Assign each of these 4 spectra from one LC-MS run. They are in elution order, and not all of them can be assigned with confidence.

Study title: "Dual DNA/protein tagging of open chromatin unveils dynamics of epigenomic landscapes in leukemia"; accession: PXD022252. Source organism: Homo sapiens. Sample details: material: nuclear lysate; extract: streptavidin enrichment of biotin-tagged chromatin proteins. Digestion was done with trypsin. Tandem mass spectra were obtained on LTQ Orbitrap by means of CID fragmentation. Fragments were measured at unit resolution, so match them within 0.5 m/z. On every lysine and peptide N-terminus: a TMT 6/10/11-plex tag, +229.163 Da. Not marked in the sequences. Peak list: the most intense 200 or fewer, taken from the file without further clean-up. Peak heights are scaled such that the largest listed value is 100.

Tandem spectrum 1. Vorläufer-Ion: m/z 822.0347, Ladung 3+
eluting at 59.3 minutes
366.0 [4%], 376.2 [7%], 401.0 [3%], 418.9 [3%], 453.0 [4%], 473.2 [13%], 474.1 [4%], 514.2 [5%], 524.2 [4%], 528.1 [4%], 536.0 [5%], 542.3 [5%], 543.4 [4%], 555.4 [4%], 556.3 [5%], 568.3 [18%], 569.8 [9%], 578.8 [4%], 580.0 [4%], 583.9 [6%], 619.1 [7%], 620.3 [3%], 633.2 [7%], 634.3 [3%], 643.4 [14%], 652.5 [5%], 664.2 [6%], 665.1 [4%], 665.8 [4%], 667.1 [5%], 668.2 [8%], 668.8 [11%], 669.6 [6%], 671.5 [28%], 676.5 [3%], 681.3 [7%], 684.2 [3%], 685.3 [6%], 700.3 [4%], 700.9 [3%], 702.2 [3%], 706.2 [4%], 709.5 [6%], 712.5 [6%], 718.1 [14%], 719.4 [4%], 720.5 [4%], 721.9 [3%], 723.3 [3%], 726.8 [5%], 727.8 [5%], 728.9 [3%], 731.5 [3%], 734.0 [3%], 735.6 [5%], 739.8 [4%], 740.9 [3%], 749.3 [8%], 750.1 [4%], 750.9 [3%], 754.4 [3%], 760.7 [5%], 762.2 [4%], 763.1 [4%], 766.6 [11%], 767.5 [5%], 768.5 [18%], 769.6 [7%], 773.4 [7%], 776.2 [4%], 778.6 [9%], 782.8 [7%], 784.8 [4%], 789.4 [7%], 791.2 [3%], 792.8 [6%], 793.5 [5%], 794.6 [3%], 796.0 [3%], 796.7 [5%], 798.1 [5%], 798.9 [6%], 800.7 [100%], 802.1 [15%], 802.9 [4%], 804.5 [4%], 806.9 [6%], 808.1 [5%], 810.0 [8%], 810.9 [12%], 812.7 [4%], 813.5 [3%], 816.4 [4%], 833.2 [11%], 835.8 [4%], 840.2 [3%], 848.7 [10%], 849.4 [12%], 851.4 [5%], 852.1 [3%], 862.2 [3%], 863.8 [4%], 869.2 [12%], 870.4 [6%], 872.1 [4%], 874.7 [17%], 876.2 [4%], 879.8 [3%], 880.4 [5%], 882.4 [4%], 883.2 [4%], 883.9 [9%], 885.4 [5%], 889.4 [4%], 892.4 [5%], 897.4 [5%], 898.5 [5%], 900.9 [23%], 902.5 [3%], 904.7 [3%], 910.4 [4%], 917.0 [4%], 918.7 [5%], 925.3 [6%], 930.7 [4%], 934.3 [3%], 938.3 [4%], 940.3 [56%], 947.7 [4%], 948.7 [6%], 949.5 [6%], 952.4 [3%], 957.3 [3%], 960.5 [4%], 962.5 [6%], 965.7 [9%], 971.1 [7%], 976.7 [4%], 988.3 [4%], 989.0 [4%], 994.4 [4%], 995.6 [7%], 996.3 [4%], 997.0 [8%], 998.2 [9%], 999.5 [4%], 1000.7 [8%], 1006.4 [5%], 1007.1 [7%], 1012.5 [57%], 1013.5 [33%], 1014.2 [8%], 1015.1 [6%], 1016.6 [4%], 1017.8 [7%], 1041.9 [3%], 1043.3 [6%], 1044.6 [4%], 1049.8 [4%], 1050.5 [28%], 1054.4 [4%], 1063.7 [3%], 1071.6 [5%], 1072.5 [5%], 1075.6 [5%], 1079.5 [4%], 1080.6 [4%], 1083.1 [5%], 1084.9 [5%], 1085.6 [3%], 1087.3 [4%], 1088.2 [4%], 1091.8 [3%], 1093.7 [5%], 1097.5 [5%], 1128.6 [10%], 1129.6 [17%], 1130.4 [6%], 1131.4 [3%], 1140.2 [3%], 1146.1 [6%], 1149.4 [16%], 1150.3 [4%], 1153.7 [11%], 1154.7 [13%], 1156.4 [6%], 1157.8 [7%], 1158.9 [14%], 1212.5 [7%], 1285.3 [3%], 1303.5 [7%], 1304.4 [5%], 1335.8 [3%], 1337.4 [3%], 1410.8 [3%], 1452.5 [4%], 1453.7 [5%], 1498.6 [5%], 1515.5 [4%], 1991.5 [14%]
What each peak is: {"568.3": "y5", "681.3": "y6 +L", "768.5": "y7 +S", "869.2": "y8 +T", "1129.6": "y10 +ME", "671.5": "b4", "800.7": "b5 +E", "1012.5": "b7 +PD", "1335.8": "b10 +PPE", "940.3": "b15-H2O²⁺", "1149.4": "b19-H2O²⁺", "769.6": "y7 M+1", "870.4": "y8 M+1", "1013.5": "b7 M+1", "1130.4": "y10 M+1"}
Ranking: {"AQIEEPDPPEMETSLDSSEM": "99%"}
Calculated monoisotopic mass: 2463.0872 Da; Bond coverage: 8 of 19; Protein's organism: Homo sapiens; Termini: one end was not made by the enzyme; Order taken from the database: A1-E4, P6-D7, P8-E10, M11-E12, D16-M20

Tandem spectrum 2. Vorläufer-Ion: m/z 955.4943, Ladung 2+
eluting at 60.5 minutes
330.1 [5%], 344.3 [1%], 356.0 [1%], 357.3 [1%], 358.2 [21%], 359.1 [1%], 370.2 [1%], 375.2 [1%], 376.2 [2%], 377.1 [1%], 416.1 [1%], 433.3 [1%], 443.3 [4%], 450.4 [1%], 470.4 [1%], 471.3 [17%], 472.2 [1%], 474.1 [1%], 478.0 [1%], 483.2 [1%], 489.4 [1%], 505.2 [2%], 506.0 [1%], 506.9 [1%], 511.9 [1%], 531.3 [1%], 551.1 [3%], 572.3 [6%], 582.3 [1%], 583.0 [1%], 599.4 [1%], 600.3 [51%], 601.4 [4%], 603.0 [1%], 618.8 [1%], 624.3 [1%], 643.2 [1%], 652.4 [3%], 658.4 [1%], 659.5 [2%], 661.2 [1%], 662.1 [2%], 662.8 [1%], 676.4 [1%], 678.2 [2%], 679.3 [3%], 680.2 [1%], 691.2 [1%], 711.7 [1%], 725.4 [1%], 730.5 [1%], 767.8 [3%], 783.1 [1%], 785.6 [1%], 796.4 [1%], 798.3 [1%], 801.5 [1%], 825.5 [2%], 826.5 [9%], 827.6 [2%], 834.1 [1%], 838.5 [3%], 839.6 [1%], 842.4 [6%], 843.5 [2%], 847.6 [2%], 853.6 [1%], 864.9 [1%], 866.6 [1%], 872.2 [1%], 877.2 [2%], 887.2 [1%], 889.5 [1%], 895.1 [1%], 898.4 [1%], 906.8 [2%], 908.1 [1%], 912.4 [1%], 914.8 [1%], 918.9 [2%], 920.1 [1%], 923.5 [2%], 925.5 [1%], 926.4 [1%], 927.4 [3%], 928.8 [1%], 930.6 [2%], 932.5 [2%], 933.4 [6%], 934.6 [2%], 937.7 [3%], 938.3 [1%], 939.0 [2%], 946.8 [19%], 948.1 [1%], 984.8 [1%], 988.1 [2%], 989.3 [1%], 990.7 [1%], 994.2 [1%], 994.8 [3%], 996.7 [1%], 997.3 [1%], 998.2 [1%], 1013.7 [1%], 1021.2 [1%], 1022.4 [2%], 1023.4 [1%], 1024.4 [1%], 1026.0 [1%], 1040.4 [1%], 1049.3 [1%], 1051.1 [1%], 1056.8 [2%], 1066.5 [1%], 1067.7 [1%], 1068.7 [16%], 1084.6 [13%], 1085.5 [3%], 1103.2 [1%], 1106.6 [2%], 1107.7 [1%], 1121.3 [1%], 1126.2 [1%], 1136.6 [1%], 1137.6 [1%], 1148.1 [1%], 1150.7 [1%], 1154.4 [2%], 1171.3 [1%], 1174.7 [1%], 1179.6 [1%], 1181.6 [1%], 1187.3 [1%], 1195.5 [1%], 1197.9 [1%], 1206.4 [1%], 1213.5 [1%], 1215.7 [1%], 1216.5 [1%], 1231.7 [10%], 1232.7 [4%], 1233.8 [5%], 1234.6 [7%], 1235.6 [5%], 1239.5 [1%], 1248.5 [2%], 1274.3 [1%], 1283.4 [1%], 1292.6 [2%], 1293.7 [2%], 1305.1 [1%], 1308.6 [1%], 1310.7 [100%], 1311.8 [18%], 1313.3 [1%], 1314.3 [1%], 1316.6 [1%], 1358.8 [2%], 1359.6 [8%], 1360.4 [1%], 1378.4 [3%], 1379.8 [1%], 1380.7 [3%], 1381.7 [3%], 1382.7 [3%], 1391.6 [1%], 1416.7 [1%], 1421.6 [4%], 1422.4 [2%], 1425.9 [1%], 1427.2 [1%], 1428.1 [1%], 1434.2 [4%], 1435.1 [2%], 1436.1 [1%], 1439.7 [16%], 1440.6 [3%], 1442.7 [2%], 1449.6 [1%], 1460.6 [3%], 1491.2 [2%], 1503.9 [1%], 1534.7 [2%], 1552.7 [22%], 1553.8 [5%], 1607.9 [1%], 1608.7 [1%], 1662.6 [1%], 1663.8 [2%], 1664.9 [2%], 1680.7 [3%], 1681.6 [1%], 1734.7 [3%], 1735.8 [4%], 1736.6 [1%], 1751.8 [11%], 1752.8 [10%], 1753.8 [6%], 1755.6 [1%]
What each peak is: {"842.4": "y6", "1084.6": "y8 +EL", "1310.7": "y10 +PE", "1439.7": "y11 +E", "1552.7": "y12 +L", "358.2": "b1 +Q", "471.3": "b2 +L", "600.3": "b3 +E", "826.5": "b5 +PE", "1068.7": "b7 +EL", "1231.7": "b8 +Y", "1359.6": "b9 +Q", "1460.6": "b10 +T", "1735.8": "b12 +FQ", "1534.7": "y12-H2O", "443.3": "a2", "572.3": "a3", "927.4": "a6", "359.1": "b1 M+1", "472.2": "b2 M+1", "601.4": "b3 M+1", "827.6": "b5 M+1", "843.5": "y6 M+1", "1085.5": "y8 M+1", "1232.7": "b8 M+1", "1311.8": "y10 M+1", "1440.6": "y11 M+1", "1553.8": "y12 M+1"}
Ranking: {"QLEPEELYQTFQR": "99%"}
Calculated monoisotopic mass: 1908.9784 Da; Bond coverage: 9 of 12; Protein's organism: Homo sapiens; Termini: one end was not made by the enzyme; Order taken from the database: P4-E5, E6-L7, F11-Q12

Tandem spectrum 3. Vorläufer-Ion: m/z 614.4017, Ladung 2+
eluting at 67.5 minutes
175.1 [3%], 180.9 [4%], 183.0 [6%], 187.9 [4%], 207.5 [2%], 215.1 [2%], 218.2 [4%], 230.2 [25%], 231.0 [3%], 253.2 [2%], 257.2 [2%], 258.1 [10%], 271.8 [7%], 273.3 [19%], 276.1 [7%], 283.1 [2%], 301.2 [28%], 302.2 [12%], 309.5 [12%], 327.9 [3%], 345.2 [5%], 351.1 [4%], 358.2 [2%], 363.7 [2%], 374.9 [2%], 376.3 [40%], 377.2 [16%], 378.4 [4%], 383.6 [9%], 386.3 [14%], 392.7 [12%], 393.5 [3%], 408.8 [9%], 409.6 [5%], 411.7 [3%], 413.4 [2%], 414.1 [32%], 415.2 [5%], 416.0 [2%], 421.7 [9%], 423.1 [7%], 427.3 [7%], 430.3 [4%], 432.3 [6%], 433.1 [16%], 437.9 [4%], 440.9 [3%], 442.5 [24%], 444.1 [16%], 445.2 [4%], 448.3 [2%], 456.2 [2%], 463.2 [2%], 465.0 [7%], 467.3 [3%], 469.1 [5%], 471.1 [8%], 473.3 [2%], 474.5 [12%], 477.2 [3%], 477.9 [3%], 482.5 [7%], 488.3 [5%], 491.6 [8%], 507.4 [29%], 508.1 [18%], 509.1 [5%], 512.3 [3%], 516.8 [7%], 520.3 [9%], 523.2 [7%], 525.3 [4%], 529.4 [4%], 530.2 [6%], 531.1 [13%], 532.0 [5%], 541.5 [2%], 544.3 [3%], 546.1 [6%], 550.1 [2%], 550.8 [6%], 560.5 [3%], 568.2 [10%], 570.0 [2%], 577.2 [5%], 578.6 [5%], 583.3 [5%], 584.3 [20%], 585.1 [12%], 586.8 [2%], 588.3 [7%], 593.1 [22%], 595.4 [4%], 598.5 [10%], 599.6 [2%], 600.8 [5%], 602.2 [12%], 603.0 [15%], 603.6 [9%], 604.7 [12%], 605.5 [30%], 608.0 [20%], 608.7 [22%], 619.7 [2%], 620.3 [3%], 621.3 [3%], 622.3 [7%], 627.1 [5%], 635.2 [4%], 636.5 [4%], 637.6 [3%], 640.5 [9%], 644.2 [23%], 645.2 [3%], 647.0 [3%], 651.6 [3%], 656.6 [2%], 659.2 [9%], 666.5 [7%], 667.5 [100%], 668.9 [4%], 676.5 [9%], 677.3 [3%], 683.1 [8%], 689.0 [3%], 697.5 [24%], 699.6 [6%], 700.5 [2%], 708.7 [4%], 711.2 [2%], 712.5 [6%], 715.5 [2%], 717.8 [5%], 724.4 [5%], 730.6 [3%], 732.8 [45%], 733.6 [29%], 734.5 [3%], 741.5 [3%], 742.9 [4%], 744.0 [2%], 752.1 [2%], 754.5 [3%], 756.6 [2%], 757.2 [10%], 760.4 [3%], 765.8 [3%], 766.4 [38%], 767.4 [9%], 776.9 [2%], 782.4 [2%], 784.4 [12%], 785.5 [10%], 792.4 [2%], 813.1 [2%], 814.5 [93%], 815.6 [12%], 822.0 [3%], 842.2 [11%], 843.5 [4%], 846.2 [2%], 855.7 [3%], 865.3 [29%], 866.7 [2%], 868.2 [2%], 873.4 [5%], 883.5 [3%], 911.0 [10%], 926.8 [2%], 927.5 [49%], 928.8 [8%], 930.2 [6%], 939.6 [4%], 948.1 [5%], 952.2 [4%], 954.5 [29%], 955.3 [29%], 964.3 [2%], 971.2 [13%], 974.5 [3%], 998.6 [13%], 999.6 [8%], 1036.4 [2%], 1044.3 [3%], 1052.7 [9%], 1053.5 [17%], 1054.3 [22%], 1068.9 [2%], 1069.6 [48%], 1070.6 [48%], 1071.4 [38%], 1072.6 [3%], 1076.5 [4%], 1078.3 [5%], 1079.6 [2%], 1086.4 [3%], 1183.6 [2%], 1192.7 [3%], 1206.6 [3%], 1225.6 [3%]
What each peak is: {"175.1": "y1 +R", "345.2": "y3 +AV", "444.1": "y4 +V", "531.1": "y5 +S", "644.2": "y6 +L", "814.5": "y8 +GL", "927.5": "y9 +L", "301.2": "b1 +A", "414.1": "b2 +L", "471.1": "b3 +G", "584.3": "b4 +L", "697.5": "b5 +L", "784.4": "b6 +S", "883.5": "b7 +V", "954.5": "b8 +A", "1053.5": "b9 +V", "766.4": "b6-H2O", "273.3": "a1", "386.3": "a2", "605.5": "precursor-H2O²⁺", "415.2": "b2 M+1", "445.2": "y4 M+1", "532.0": "y5 M+1", "645.2": "y6 M+1", "767.4": "b6-H2O M+1", "815.6": "y8 M+1"}
Ranking: {"ALGLLSVAVR": "99%"}
Calculated monoisotopic mass: 1226.7913 Da; Bond coverage: 9 of 9; Protein's organism: Homo sapiens; Termini: one end was not made by the enzyme; Order taken from the database: none

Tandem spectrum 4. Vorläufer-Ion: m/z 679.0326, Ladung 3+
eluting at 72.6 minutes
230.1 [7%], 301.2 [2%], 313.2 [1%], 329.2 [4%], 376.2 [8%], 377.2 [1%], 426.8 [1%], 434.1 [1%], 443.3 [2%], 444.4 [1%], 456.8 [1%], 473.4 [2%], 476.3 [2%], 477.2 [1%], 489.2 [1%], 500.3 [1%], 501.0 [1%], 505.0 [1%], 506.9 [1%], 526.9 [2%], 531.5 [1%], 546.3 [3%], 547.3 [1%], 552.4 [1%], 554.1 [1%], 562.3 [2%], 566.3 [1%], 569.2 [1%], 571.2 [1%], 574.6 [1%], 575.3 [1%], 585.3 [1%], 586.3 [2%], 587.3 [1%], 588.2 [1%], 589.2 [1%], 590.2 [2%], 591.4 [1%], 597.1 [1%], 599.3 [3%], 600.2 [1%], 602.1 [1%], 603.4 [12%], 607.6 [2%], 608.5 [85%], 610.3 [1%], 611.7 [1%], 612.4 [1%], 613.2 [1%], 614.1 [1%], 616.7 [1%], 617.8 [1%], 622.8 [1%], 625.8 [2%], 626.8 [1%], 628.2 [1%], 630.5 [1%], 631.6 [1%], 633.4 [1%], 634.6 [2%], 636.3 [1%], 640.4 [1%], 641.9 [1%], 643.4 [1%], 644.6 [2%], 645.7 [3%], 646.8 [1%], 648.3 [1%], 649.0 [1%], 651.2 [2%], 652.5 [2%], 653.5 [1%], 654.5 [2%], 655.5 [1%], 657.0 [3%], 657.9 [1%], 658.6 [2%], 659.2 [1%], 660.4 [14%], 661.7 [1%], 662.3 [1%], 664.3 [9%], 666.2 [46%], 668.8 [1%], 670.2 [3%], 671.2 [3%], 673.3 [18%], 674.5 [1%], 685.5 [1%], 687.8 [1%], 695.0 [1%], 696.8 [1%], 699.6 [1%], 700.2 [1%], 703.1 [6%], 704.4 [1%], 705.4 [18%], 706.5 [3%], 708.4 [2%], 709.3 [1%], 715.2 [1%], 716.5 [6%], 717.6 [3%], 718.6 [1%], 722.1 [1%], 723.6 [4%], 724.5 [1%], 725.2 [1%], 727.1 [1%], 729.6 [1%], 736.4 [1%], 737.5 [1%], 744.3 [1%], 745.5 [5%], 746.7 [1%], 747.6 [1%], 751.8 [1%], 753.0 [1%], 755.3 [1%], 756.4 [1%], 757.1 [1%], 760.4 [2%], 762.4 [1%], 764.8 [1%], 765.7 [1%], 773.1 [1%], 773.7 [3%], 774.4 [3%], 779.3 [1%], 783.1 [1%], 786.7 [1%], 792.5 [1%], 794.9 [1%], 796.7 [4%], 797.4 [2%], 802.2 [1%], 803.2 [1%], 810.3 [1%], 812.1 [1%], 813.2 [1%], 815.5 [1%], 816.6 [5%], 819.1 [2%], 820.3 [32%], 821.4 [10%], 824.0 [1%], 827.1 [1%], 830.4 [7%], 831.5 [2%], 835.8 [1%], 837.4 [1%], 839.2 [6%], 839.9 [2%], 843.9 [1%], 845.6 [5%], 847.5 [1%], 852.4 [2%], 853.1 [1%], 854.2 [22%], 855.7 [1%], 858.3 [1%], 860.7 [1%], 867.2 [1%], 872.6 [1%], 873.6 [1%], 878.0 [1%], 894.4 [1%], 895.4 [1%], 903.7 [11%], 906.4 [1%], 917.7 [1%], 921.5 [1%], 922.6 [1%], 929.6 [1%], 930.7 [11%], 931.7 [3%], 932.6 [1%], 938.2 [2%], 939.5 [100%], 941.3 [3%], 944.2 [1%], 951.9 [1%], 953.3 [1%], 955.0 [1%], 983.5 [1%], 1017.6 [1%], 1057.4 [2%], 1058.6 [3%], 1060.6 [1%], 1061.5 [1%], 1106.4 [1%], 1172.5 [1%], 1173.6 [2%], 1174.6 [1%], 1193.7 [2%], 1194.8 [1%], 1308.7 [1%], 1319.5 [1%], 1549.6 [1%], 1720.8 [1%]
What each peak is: no assignments
Ranking: none found